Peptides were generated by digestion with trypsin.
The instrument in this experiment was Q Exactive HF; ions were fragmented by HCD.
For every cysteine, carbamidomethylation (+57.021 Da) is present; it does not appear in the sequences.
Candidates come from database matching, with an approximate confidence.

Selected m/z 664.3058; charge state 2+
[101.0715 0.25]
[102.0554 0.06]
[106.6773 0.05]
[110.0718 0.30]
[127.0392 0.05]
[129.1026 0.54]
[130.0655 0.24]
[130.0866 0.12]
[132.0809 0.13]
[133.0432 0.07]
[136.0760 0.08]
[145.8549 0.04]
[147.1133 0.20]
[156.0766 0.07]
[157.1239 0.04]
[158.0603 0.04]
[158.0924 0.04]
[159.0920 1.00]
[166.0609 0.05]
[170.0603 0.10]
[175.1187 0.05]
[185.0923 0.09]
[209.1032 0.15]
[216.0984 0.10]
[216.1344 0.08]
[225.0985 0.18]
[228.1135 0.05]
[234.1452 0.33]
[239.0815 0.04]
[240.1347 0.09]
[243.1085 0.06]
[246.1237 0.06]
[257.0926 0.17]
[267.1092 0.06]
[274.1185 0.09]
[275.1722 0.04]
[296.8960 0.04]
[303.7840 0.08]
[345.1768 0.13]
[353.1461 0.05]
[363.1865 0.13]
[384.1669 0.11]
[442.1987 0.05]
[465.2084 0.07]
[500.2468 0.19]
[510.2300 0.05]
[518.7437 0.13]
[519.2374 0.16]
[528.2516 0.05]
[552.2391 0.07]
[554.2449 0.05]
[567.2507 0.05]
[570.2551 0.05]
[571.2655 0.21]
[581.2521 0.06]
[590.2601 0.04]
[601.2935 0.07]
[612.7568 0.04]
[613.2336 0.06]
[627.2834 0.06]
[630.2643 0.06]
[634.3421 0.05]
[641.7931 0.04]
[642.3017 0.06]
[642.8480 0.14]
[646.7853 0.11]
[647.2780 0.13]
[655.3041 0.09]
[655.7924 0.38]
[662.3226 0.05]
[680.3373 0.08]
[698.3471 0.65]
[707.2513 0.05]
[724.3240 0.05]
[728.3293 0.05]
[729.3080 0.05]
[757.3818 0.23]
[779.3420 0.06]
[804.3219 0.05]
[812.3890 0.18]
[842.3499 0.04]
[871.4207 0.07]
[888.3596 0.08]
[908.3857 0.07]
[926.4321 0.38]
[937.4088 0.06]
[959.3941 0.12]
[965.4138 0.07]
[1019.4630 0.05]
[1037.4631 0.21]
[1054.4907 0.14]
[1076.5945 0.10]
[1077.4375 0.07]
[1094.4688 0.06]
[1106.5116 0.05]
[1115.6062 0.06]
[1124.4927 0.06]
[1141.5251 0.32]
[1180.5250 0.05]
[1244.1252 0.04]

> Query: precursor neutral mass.
First m/z − 1.00728, then × 2: 1326.597 Da.

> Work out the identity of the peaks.
147.1133 [y1], 234.1452 [y2], 363.1865 [y3], 500.2468 [y4], 601.2935 [y5], 698.3471 [y6], 812.3890 [y7], 926.4321 [y8], 1054.4907 [y9], 1141.5251 [y10], 571.2655 [y10 2+], 274.1185 [b2], 630.2643 [b5], 965.4138 [b8], 1094.4688 [b9], 129.1026 [y1-H2O], 130.0866 [y1-NH3], 216.1344 [y2-H2O], 345.1768 [y3-H2O], 680.3373 [y6-H2O], 1037.4631 [y9-NH3], 518.7437 [y9-H2O 2+], 519.2374 [y9-NH3 2+], 1124.4927 [y10-NH3], 384.1669 [b3-H2O], 613.2336 [b5-NH3], 1077.4375 [b9-NH3], 246.1237 [a2], 655.3041 [prec-H2O 2+], 655.7924 [prec-NH3 2+], 216.0984 [internal-SQ], 243.1085 [internal-QN], 267.1092 [internal-HE], 465.2084 [internal-PTHE], 552.2391 [internal-PTHES], 101.0715 [Q immonium], 102.0554 [E immonium], 110.0718 [H immonium], 159.0920 [W immonium]

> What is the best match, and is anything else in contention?
WSQNNPTHESK, 0.99

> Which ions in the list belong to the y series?
y1, y2, y3, y4, y5, y6, y7, y8, y9 and y10.

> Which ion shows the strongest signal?
The ion observed at m/z 159.0920 is W immonium. It represents the immonium ion of tryptophan.